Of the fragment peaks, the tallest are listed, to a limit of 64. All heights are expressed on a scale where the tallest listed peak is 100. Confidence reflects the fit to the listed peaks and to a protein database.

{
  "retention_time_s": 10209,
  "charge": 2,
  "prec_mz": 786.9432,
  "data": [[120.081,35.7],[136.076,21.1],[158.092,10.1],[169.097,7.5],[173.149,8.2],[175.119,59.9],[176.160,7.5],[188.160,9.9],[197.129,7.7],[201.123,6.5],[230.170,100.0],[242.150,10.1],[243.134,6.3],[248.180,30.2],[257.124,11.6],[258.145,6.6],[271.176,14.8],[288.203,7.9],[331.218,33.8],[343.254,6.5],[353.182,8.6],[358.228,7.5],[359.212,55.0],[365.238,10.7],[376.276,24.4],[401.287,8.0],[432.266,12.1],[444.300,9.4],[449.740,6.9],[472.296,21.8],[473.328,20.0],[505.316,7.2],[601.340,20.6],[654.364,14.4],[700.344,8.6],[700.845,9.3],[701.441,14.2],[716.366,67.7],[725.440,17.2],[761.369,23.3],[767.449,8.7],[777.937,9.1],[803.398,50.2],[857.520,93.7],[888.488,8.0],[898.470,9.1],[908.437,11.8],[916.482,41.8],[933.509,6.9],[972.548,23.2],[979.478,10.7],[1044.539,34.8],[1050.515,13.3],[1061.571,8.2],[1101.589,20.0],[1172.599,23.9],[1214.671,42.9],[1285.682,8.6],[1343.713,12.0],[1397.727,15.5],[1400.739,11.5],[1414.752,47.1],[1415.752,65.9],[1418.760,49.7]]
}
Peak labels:
175.119 → y1 +R
288.203 → y2 +L
401.287 → y3 +L
857.520 → y7
972.548 → y8 +D
1101.589 → y9 +E
1214.671 → y10 +L
359.212 → b1 +[TMT6plex]-E
472.296 → b2 +L
601.340 → b3 +E
716.366 → b4 +D
803.398 → b5 +S
916.482 → b6 +L
1044.539 → b7 +Q
1172.599 → b8 +Q
1285.682 → b9 +L
158.092 → y1-NH3
271.176 → y2-NH3
898.470 → b6-H2O
331.218 → a1
444.300 → a2
888.488 → a6
777.937 → p-H2O++
201.123 → int SL
242.150 → int LQ
243.134 → int LE
257.124 → int QQ
230.170 → whole tag
Candidate sequences: {"[TMT6plex]-ELEDSLQQLLR": "99%"}
Mods: a TMT 6/10/11-plex tag on the N-terminus; Molecular formula: C65[13C]4H118N17[15N]O23; Calculated mass: 1571.8722 Da; Matched intensity: 58%; Bond coverage: 10 of 10; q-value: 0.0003; Precursor neutral mass: 1571.872 Da

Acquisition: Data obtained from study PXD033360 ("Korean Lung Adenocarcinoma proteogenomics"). Sample origin: Homo sapiens. Experimental condition: material: lung tissue; clinical group: never-smoker lung adenocarcinoma without EGFR or ALK alteration; extract: tryptic peptides, high-pH reversed-phase fraction, global proteome; fraction: 12. Protease: trypsin. Peptides were fragmented with HCD and the spectra were recorded on Q Exactive.